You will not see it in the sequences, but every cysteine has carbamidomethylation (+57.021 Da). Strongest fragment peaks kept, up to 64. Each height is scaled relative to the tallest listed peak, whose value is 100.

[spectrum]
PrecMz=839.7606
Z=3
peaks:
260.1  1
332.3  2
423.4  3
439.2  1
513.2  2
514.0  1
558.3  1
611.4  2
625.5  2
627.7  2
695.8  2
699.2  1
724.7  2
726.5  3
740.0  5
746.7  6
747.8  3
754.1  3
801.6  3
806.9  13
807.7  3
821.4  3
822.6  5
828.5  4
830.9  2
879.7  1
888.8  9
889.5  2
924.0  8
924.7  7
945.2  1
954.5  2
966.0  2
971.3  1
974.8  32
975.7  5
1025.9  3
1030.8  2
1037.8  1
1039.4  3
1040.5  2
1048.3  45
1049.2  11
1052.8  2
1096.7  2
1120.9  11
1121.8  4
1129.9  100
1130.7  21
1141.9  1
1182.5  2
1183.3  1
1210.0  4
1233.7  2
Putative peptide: VCYFTANGITHIDYK[+8.0142]DTELLK[+8.0142] (confidence 0.99)
PTMs: a heavy SILAC label on K15 and a heavy SILAC label on K21
Matched intensity: 68%
Source protein: Small ribosomal subunit protein bS18 (rpsR, A6QE49)
Location: 15-35
Observed mass: 2516.260 Da
Order not shown by the fragments: N7-I9, T10-D13, Y14-K15, T17-L20
Marked peaks:
y5: 611.4
y6: 726.5
y8: 1025.9
y12++: 746.7
y15++: 888.8
y16++: 924.0
y17++: 974.8
y18++: 1048.3
y19++: 1129.9
y20++: 1210.0
y20+++: 806.9
b3: 423.4
b20++: 1182.5
y14-H2O++: 822.6
y19-H2O++: 1120.9

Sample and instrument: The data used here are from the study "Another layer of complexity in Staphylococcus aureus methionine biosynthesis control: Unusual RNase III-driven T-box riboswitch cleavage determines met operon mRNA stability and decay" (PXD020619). The sample was obtained from Staphylococcus aureus subsp. aureus str. Newman. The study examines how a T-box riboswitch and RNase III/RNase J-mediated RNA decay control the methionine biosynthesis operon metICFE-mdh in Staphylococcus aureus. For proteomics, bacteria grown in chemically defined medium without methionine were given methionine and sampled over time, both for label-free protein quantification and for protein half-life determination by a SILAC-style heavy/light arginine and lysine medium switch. Digest: trypsin. Fragment tolerance: 0.5 m/z.